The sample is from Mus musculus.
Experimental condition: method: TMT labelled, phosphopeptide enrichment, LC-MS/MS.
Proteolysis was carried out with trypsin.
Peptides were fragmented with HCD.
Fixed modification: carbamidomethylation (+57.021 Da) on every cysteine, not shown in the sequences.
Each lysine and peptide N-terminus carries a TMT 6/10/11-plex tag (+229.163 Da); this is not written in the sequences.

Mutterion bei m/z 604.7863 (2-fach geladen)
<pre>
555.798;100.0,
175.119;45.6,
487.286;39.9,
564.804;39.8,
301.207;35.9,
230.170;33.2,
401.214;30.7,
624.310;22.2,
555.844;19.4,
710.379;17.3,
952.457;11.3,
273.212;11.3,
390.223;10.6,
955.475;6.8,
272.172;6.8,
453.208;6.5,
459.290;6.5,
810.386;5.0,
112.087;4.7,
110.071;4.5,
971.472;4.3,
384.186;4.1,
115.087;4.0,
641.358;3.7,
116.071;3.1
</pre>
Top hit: AWPGS[Phospho]PER
Conf.: confident, 99%
Other candidates: -
Modified residues: phosphorylation on S5; Formula: C48[13C]4H79N13[15N]O17P; Monoisotopic mass: 1207.5590 Da; Matched intensity: 75%; Bonds covered: 5 of 7; Neutral mass: 1207.558 Da; Order not fixed by the main ion series: P3-G4, P6-E7
Ions assigned: 175.119 y1; 401.214 y3; 301.207 b1; 487.286 b2; 641.358 b4; 384.186 y3-17; 624.310 y6-98; 810.386 y7-98; 710.379 b5-98; 273.212 a1; 459.290 a2; 555.798 prec-98^2+; 112.087 immonium R-17; 230.170 cleaved tag